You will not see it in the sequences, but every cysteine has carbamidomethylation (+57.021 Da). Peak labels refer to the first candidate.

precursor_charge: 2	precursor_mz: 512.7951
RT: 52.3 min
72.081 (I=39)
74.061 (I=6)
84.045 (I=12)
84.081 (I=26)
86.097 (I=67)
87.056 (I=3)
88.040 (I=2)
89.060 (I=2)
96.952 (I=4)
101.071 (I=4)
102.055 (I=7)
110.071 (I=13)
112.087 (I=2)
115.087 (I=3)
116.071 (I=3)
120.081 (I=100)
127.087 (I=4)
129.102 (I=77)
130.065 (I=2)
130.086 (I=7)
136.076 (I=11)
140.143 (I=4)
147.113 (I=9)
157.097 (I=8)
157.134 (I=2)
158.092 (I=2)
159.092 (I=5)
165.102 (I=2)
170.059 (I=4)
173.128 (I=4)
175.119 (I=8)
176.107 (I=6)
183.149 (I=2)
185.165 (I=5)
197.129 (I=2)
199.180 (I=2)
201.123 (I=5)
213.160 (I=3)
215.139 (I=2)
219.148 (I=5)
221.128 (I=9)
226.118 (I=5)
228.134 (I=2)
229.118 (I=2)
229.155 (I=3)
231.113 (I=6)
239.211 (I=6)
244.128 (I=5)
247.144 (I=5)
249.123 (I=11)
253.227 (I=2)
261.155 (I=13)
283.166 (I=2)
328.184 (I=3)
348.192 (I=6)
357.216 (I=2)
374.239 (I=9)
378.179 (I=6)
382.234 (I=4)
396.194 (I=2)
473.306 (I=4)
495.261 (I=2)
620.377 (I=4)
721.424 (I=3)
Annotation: {"72.081": "Imm-V", "74.061": "Imm-T", "84.081": "Imm-K-17", "86.097": "Imm-L/I", "87.056": "Imm-N", "120.081": "Imm-F", "129.102": "a2", "130.086": "y1-17", "147.113": "y1", "157.097": "b2", "185.165": "int VL-28", "213.160": "int VL", "219.148": "int VF-28", "221.128": "int FT-28", "228.134": "int LN", "231.113": "int FT-18", "244.128": "y2-17", "247.144": "int VF", "249.123": "int FT", "261.155": "y2", "348.192": "int VFT", "357.216": "y3-17", "374.239": "y3", "378.179": "int FTF-18", "396.194": "int FTF", "473.306": "y4", "495.261": "int VFTF", "620.377": "y5", "721.424": "y6"}
Best hit: GVFTFVLNK
Confidence: 0.99
Could also be: none close
PTMs: none | Molecular formula: C50H77N11O12 | Explained intensity: 75% | Cleavages seen: 7 of 8 | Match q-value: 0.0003 | Precursor neutral mass: 1023.576 Da

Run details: Proteins were subjected to digestion with trypsin. Which fragmentation method? HCD.